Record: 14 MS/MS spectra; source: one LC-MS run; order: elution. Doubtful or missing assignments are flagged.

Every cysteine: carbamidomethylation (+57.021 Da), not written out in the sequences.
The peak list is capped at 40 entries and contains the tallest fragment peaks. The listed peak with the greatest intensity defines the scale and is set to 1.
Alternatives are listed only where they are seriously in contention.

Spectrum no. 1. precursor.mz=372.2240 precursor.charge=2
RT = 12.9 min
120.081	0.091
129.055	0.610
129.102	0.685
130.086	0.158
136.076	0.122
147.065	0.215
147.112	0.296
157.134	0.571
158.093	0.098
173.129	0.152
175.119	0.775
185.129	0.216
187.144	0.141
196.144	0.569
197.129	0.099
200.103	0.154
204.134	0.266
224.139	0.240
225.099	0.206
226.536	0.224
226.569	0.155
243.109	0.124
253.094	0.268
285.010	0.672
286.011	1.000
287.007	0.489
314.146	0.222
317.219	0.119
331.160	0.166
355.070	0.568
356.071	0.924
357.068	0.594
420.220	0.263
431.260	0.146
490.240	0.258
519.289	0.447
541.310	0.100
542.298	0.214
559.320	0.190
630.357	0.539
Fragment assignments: 129.102 -> y1-H2O | 157.134 -> a2 | 630.357 -> y6 | 147.112 -> y1 | 204.134 -> y2 | 314.146 -> internal AQN | 185.129 -> b2 | 542.298 -> y5-NH3 | 559.320 -> y5 | 130.086 -> y1-NH3 | 431.260 -> y4 | 317.219 -> y3
Candidate sequences:
* LAQNIGK, almost certain
Calculated mass: 742.4337 Da
Explained intensity: 27%
Neutral mass: 742.433 Da

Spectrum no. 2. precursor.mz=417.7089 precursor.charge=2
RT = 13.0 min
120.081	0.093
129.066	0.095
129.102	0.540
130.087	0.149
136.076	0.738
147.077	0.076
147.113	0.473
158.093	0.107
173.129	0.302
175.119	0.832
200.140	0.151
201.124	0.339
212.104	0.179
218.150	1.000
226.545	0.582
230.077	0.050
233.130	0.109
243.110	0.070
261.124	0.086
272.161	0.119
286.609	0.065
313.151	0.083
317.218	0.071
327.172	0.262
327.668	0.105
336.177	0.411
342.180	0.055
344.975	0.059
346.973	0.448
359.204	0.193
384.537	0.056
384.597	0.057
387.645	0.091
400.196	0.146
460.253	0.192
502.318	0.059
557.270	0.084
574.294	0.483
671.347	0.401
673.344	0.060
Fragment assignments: 175.119 -> y1 | 136.076 -> imm. Y | 574.294 -> y5 | 336.177 -> y6^2 | 671.347 -> y6 | 327.172 -> y6-H2O^2 | 359.204 -> y3 | 460.253 -> y4 | 212.104 -> internal PN | 233.130 -> a2 | 158.093 -> y1-NH3 | 261.124 -> b2 | 557.270 -> y5-NH3 | 313.151 -> internal PNT | 243.110 -> b2-H2O | 342.180 -> y3-NH3
Candidate sequences:
* YPNTPSR, highly likely
Calculated mass: 833.4032 Da
Explained intensity: 45%
From protein: GH16 domain-containing protein (FOMPIDRAFT_162459, S8DRD2)
Location: 252-258
Neutral mass: 833.403 Da

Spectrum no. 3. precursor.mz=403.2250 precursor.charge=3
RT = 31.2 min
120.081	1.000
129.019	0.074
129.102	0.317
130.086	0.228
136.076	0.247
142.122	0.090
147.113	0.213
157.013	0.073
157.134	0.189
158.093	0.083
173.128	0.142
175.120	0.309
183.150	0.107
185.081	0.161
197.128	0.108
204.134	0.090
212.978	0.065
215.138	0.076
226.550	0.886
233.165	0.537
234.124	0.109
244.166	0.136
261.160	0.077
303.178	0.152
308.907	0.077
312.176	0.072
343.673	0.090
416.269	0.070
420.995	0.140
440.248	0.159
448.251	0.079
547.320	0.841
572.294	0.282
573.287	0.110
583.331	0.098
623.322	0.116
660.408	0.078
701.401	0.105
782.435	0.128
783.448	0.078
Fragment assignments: 175.120 -> y1 | 572.294 -> y4 | 136.076 -> imm. Y | 440.248 -> y7^2 | 782.435 -> y6 | 197.128 -> b2-H2O | 158.093 -> y1-NH3 | 215.138 -> b2 | 312.176 -> y2
Candidate sequences:
* LTNPPIPYHR, highly likely
Calculated mass: 1206.6509 Da
Explained intensity: 18%
From protein: Beta-mannosidase B (FOMPIDRAFT_63148, S8F6W3)
Location: 490-499
Neutral mass: 1206.653 Da

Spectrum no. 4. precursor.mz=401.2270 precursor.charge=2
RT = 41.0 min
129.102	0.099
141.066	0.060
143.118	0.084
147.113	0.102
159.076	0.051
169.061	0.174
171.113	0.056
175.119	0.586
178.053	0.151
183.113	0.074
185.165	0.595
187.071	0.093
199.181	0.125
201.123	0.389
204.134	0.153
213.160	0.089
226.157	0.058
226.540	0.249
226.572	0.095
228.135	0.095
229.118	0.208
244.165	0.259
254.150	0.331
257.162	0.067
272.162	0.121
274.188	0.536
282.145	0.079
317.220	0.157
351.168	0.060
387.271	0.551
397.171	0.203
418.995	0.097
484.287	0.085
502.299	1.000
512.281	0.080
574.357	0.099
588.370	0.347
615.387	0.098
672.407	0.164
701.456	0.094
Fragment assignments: 502.299 -> y4 | 185.165 -> internal LV-CO | 175.119 -> y1 | 387.271 -> y3 | 274.188 -> y2 | 201.123 -> internal LD-CO | 229.118 -> internal LD | 397.171 -> b4-H2O | 169.061 -> b2-H2O | 672.407 -> y6 | 272.162 -> a3 | 615.387 -> y5 | 187.071 -> b2 | 213.160 -> internal LV | 484.287 -> y4-H2O | 143.118 -> internal GL-CO | 282.145 -> b3-H2O | 257.162 -> y2-NH3 | 171.113 -> internal GL | 159.076 -> a2
Candidate sequences:
* EGLDLVR, highly likely
* EGLDIVR, less likely
Mass alone cannot separate the I and L versions.
Calculated mass: 800.4392 Da
Explained intensity: 65%
Neutral mass: 800.439 Da

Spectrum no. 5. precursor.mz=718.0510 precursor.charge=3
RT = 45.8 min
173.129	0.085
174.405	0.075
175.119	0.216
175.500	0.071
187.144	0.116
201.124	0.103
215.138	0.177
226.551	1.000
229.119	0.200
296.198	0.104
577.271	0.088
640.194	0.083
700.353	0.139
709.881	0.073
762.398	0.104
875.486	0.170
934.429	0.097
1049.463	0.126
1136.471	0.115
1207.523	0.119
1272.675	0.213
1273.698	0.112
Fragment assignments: none
Candidate sequences: unassigned
Neutral mass: 2151.131 Da

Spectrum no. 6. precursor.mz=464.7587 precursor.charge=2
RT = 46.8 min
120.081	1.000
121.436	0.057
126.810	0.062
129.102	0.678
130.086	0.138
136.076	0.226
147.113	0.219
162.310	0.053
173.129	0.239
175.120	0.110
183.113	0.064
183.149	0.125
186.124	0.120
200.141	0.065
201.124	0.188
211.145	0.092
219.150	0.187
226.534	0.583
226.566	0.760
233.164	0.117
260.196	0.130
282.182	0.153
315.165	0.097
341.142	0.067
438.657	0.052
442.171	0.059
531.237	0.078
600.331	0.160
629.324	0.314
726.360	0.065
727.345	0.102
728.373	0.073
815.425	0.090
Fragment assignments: none
Candidate sequences: unassigned
Neutral mass: 927.503 Da

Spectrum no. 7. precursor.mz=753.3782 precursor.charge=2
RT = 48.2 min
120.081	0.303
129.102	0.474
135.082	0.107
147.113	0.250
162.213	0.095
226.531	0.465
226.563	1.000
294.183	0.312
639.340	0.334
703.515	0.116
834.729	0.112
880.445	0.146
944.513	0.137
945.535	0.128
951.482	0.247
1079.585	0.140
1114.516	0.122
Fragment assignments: 129.102 -> y1-H2O | 639.340 -> y11^2 | 294.183 -> y2 | 120.081 -> imm. F | 147.113 -> y1 | 951.482 -> y8 | 880.445 -> y7 | 1079.585 -> y9
Candidate sequences:
* (+42.01)-ADPTKAETEQVFK, almost certain
Calculated mass: 1504.7409 Da
Explained intensity: 49%
Neutral mass: 1504.742 Da

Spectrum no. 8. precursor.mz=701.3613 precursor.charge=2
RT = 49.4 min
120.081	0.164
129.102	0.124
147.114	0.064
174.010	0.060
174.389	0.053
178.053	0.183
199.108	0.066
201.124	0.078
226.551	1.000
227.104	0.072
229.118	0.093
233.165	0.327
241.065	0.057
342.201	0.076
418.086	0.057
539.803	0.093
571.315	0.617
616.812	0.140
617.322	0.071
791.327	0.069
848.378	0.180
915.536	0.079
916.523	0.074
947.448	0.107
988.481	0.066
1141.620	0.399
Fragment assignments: 848.378 -> y8 | 947.448 -> y9 | 229.118 -> b2 | 201.124 -> a2 | 342.201 -> b3
Candidate sequences:
* EVLIVGGVGCNER, more likely than not
Neutral mass: 1400.708 Da

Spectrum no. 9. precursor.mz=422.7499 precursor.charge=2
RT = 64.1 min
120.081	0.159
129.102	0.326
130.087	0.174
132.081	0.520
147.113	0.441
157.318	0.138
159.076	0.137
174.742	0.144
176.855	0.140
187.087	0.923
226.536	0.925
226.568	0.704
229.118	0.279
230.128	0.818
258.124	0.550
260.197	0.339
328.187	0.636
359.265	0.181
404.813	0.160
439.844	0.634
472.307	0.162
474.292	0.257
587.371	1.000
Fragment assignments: 587.371 -> y5 | 230.128 -> a2 | 328.187 -> internal IDV | 258.124 -> b2 | 147.113 -> y1 | 260.197 -> y2 | 129.102 -> y1-H2O | 474.292 -> y4 | 359.265 -> y3 | 130.087 -> y1-NH3
Candidate sequences:
* AWIDVIK, more likely than not
* AWLDVLK, less likely
Mass alone cannot separate the I and L versions.
Neutral mass: 843.485 Da

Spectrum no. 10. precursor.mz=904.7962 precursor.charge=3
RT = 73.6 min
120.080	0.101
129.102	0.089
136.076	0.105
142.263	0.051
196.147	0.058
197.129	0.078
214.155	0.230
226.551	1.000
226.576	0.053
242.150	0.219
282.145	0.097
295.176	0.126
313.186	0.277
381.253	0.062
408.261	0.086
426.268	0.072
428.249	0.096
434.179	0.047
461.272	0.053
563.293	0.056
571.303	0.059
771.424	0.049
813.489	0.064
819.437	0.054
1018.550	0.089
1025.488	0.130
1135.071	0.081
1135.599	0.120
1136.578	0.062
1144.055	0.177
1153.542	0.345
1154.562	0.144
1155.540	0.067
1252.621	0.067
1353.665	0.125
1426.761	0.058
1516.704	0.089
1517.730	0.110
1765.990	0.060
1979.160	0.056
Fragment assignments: none
Candidate sequences: not identified
Neutral mass: 2711.367 Da

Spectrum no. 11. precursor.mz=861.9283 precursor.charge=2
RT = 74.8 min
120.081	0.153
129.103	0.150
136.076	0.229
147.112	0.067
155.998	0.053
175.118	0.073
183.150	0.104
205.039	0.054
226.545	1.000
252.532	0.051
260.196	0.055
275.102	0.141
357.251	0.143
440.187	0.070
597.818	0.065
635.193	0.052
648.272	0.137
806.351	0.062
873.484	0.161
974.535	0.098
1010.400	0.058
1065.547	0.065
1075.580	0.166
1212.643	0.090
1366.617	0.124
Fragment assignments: none
Candidate sequences: none found
Neutral mass: 1721.842 Da

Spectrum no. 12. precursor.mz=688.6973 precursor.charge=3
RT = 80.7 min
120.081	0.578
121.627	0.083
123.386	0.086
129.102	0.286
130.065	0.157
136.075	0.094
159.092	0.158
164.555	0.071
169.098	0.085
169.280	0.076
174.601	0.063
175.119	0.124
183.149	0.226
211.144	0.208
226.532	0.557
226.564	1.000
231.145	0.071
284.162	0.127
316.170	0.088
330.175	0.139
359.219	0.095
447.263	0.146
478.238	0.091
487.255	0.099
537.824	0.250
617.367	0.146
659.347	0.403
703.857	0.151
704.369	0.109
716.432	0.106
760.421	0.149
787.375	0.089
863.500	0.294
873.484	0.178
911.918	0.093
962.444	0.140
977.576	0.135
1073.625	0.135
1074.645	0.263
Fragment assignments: 120.081 -> imm. F | 659.347 -> y6 | 873.484 -> y8 | 447.263 -> y4 | 330.175 -> y6^2 | 175.119 -> y1 | 136.075 -> imm. Y
Candidate sequences:
* FPSYNEIVQLTLPDGSKR, about even
Neutral mass: 2063.070 Da

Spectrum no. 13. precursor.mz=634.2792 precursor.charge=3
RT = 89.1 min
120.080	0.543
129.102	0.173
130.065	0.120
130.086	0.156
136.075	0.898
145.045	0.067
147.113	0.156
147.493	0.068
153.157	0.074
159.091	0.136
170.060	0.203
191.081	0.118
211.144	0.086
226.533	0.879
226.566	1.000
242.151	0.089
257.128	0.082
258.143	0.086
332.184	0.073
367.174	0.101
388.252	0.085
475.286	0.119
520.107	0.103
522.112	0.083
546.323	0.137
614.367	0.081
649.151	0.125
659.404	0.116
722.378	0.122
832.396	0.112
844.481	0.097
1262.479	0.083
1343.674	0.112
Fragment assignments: none
Candidate sequences: none found
Neutral mass: 1899.816 Da

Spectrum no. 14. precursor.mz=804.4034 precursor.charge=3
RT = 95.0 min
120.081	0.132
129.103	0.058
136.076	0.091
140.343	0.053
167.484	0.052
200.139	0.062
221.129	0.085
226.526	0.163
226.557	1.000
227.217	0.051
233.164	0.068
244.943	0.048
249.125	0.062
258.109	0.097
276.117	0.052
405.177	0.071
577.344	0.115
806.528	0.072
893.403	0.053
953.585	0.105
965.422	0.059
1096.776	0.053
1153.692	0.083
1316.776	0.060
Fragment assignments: 120.081 -> imm. F | 577.344 -> y10^2 | 953.585 -> y8 | 258.109 -> b3-H2O | 136.076 -> imm. Y | 1153.692 -> y10 | 806.528 -> y7 | 405.177 -> b4-H2O | 1316.776 -> y11 | 129.103 -> y1-H2O | 276.117 -> b3
Candidate sequences:
* SSTFIADDEEYSLFSVVVFKK, highly likely
Calculated mass: 2410.1944 Da
Explained intensity: 34%
From protein: V-type proton ATPase subunit C (FOMPIDRAFT_135508, S8EIN5)
Location: 218-238
Neutral mass: 2410.188 Da

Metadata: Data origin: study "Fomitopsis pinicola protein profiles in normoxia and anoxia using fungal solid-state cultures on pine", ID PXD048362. The origin of the sample is Fomitopsis pinicola. Digest: trypsin. Instrument: Orbitrap Exploris 480.